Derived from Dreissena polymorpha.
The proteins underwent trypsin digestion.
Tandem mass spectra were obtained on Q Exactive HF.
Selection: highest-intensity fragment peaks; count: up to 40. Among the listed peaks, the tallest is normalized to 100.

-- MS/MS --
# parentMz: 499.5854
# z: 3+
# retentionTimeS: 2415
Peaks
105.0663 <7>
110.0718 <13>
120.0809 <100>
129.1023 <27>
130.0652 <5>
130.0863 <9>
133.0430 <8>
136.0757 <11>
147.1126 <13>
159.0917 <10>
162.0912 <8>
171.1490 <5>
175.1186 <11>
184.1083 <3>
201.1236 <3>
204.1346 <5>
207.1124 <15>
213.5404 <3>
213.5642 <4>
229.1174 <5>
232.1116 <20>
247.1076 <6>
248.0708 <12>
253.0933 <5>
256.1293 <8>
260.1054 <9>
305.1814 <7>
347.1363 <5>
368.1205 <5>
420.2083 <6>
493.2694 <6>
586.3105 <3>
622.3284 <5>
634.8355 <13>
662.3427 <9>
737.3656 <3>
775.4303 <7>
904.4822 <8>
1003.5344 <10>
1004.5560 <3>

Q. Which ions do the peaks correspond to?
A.
- y1, 147.1126
- y2, 204.1346
- y3, 305.1814
- y4, 420.2083
- y6, 662.3427
- y7, 775.4303
- y8, 904.4822
- y9, 1003.5344
- y1-H2O, 129.1023
- y1-NH3, 130.0863
- y9-H2O++, 493.2694
- a2, 207.1124
- VE-CO internal, 201.1236
- VE internal, 229.1174
- C[Carbamidomethyl]V-CO internal, 232.1116
- SC[Carbamidomethyl] internal, 248.0708
- C[Carbamidomethyl]V internal, 260.1054
- SC[Carbamidomethyl]V internal, 347.1363
- F immonium, 120.0809
- C(cam) immonium, 133.0430

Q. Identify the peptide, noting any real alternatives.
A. FSC[Carbamidomethyl]VVEINKDTGK
Assignment confidence: 99%
Alternatives: none

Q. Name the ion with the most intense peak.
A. It is F immonium at m/z 120.0809: the immonium ion of phenylalanine.

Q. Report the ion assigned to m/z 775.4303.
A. The ion at m/z 775.4303 is y7, corresponding to the last 7 residues (INKDTGK), charge 1+.